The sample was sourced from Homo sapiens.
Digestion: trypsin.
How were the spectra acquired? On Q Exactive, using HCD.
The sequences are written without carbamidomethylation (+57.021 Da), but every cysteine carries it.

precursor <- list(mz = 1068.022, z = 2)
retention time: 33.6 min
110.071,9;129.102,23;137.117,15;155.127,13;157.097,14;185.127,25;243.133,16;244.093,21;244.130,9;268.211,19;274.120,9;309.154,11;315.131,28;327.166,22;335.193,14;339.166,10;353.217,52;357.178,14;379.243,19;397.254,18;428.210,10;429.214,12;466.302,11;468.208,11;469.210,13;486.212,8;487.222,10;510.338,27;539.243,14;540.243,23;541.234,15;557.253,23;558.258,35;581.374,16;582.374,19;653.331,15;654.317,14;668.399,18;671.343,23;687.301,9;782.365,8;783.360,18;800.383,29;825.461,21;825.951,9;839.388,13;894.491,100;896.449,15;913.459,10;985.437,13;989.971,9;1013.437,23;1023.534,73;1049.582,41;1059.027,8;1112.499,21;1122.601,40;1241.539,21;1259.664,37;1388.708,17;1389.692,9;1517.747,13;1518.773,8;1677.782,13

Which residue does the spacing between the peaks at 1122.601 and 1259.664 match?
The observed gap, 137.063, agrees with the residue mass of histidine (H), 137.059.

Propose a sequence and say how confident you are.
  GVSTLCEEHVEPETTLPAR[Label:13C(6)15N(4)] (very strong, 99%)

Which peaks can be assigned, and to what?
H immonium at 110.071 | a2 at 129.102 | b2 at 157.097 | y1 at 185.127 | b3 at 244.130 | internal LC at 274.120 | b4-H2O at 327.166 | y3 at 353.217 | y4 at 466.302 | y6 at 668.399 | y14++ at 839.388 | y8 at 894.491 | a9 at 985.437 | y17++ at 989.971 | b9 at 1013.437 | y9 at 1023.534 | p-H2O++ at 1059.027 | b10 at 1112.499 | y10 at 1122.601 | b11 at 1241.539 | y11 at 1259.664 | y12 at 1388.708 | y13 at 1517.747 | y14 at 1677.782

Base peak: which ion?
m/z 894.491: y8, the last 8 residues (PETTLPAR), charge 1+.

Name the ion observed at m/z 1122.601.
At m/z 1122.601: y10, corresponding to the last 10 residues (VEPETTLPAR), charge 1+.